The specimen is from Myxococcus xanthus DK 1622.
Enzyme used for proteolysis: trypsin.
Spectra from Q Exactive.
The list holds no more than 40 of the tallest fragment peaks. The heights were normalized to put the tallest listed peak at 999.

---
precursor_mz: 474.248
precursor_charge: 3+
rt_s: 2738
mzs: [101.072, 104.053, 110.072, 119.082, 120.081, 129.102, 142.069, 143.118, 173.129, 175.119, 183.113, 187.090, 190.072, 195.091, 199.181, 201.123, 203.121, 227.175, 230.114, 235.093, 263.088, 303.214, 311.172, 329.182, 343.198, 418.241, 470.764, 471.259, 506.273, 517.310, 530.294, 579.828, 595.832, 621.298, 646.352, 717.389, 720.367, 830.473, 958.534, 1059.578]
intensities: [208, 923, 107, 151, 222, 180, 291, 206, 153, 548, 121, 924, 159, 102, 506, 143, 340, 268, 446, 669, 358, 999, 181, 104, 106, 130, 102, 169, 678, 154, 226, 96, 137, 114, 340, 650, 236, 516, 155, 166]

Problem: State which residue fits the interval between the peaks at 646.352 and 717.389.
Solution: The gap equals 71.037 and corresponds to alanine (A), which has a residue mass of 71.037.

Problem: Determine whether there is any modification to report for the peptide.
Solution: No, none.

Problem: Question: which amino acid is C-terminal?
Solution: R, arginine.

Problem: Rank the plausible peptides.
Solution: MMVTQLAEVDKR
Confidence: 99%
Other possibilities: none

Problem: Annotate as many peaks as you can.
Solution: 101.07 immonium Q, 104.05 immonium M, 173.13 int(VT-CO), 175.12 y1+, 183.11 int(VT-H2O), 201.12 int(VT), 230.11 int(TQ), 235.09 a2+, 263.09 b2+, 303.21 y2+, 311.17 int(VTQ-H2O), 329.18 int(VTQ), 343.20 int(TQL), 418.24 y3+, 470.76 y8-H2O++, 471.26 y8-NH3++, 517.31 y4+, 530.29 y9++, 579.83 y10++, 646.35 y5+, 717.39 y6+, 830.47 y7+, 958.53 y8+, 1059.58 y9+

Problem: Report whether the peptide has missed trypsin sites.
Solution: The sequence shows 1: after K11.

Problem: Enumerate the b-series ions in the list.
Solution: b2.

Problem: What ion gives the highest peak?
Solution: The peak at m/z 303.214 comes from y2+, that is, the last 2 residues (KR), charge 1+.